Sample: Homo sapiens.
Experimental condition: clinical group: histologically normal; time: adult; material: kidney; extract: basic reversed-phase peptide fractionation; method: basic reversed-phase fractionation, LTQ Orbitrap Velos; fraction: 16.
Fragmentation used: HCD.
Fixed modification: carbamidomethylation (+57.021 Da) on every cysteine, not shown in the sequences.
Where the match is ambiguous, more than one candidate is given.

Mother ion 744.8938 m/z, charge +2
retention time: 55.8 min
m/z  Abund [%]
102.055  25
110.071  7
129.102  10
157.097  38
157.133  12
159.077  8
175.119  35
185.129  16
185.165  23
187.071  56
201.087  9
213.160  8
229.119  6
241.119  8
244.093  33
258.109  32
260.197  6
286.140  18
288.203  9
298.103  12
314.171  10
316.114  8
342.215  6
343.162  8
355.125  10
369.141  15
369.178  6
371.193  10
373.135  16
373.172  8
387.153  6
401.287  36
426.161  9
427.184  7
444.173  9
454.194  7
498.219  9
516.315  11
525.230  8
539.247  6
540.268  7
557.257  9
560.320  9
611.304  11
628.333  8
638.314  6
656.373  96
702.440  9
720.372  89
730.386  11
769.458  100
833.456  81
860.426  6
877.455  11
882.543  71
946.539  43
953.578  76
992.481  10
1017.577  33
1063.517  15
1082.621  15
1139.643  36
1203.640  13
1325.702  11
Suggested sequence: VGEGEALLGM[Oxidation]DLLR (confidence 99%)
Modifications: oxidation on M10
Theoretical neutral mass: 1487.7654 Da
Matched intensity: 74%
Species: Homo sapiens
Measured neutral mass: 1487.773 Da
Fragment annotation: 175.119 [y1], 288.203 [y2], 401.287 [y3], 516.315 [y4], 720.372 [y6], 833.456 [y7], 946.539 [y8], 1017.577 [y9], 1203.640 [y11], 157.097 [b2], 286.140 [b3], 343.162 [b4], 656.373 [y6-CH4SO], 769.458 [y7-CH4SO], 882.543 [y8-CH4SO], 953.578 [y9-CH4SO], 1082.621 [y10-CH4SO], 1139.643 [y11-CH4SO], 1325.702 [y13-CH4SO], 454.194 [b5-H2O], 525.230 [b6-H2O], 638.314 [b7-H2O], 129.102 [a2], 244.093 [GEG internal], 258.109 [GEA internal], 298.103 [EGE-H2O internal], 314.171 [EAL internal], 316.114 [EGE internal], 371.193 [GEAL internal], 373.135 [GEGE internal], 387.153 [EGEA internal], 102.055 [immonium E]